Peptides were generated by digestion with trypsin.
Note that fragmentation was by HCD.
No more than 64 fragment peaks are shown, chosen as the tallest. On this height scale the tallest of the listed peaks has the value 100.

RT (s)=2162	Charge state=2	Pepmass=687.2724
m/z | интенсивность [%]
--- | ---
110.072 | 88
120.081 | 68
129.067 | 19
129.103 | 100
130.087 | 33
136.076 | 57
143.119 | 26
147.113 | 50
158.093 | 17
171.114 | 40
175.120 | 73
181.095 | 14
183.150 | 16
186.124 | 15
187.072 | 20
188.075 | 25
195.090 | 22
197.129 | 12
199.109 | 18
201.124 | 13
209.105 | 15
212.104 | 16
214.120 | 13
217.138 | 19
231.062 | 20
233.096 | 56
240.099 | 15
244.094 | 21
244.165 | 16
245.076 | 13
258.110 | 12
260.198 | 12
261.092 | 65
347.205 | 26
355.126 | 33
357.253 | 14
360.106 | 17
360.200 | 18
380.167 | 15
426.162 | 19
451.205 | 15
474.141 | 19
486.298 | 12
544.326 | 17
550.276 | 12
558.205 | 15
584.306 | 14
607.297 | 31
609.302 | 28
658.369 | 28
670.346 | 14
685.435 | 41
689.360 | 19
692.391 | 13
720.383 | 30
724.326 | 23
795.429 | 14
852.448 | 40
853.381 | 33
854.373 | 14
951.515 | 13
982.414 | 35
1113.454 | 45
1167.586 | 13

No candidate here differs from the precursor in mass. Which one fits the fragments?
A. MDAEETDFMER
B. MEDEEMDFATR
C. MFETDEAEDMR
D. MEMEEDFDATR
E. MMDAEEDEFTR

D fits best.

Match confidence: 0.99
Peak annotations:
120.081 imm. F
158.093 y1-NH3+
175.120 y1+
233.096 a2+
261.092 b2+
347.205 y3+
609.302 y5+
724.326 y6+
853.381 y7+
982.414 y8+
1113.454 y9+